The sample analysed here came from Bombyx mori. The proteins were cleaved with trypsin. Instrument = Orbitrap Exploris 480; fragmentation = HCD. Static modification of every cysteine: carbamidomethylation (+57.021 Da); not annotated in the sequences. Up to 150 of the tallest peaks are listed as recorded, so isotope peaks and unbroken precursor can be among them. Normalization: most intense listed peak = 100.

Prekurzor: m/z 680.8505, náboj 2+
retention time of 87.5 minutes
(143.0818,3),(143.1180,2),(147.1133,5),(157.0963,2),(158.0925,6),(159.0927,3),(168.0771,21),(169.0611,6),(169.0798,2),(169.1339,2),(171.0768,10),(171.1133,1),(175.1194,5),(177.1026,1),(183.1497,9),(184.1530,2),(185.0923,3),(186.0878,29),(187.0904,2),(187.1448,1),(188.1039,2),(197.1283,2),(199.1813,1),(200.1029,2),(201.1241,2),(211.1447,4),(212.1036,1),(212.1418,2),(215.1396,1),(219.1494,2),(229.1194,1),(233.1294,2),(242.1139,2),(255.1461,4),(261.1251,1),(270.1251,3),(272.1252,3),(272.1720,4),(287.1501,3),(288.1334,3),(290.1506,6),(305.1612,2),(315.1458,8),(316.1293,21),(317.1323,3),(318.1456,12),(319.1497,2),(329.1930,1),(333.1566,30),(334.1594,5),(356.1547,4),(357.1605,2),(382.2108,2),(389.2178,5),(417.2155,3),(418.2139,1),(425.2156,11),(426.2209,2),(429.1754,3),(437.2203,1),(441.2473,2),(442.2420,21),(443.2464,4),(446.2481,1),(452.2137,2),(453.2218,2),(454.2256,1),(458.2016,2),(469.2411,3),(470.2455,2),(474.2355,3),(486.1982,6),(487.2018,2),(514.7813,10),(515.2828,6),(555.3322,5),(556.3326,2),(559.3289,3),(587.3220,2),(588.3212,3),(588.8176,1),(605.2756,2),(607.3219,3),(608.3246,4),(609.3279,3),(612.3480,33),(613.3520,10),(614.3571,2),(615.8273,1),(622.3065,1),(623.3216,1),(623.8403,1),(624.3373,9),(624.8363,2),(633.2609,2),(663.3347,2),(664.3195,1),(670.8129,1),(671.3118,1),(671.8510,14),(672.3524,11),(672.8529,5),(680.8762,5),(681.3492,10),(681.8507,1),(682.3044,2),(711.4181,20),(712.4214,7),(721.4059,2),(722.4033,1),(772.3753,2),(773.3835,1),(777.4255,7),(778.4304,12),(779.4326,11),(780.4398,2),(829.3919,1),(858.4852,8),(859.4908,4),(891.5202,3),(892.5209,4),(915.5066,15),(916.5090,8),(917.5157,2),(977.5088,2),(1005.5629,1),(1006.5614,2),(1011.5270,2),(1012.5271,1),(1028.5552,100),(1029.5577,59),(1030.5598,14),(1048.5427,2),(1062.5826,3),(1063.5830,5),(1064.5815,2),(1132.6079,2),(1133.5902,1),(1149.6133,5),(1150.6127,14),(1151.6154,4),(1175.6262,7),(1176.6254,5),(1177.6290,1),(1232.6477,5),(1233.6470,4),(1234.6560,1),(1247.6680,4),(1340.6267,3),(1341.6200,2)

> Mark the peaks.
y1 +R (175.12); y2 +P (272.17); y3 +G (329.19); y4 +P[+15.9949] (442.24); y5 +L (555.33); y6 +G (612.35); y7 +V (711.42); y8 +F (858.49); y9 +G (915.51); y10 +P[+15.9949] (1028.56); y10²⁺ (514.78); y11 +F (1175.63); y11²⁺ (588.32); y12 +G (1232.65); b2 +QG (186.09); b3 +F (333.16); y2-NH3 (255.15); y4-NH3 (425.22); y10-NH3 (1011.53); b2-H2O (168.08); b2-NH3 (169.06); b3-H2O (315.15); b3-NH3 (316.13); b4-NH3 (429.18); b5-NH3 (486.20); a2 (158.09); a3 (305.16); p-H2O²⁺ (671.85); P[+15.9949]G-CO internal (143.08); GL-CO internal (143.12); VG internal (157.10); P[+15.9949]G internal (171.08); GL internal (171.11); FP[+15.9949]-CO internal (233.13); FP[+15.9949] internal (261.13); GFP[+15.9949] internal (318.15); P[+15.9949]GFV internal (417.22); P[+15.9949]GFVG internal (474.24); P[+15.9949]GFVGL internal (587.32); b2-H2O+i (169.08); b2+i (187.09); b3-NH3+i (317.13); GFP[+15.9949] internal+i (319.15); b3+i (334.16); y4-NH3+i (426.22); y4+i (443.25); b5-NH3+i (487.20); y10²⁺+i (515.28); y5+i (556.33); y11²⁺+i (588.82); y6+i (613.35); y6+2i (614.36); p-H2O²⁺+i (672.35); p-H2O²⁺+2i (672.85); y7+i (712.42); y8+i (859.49); y9+i (916.51); y9+2i (917.52); y10-NH3+i (1012.53); y10+i (1029.56); y10+2i (1030.56); y11+i (1176.63); y11+2i (1177.63); y12+i (1233.65); y12+2i (1234.66)

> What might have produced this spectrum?
QGFP[+15.9949]GFVGLP[+15.9949]GPR - 0.90

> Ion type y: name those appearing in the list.
y1, y2, y3, y4, y5, y6, y7, y8, y9, y10, y11 and y12.

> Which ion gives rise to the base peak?
m/z 1028.5552 = y10; the last 10 residues (PGFVGLPGPR), charge 1+.

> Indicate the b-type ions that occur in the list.
b2 and b3.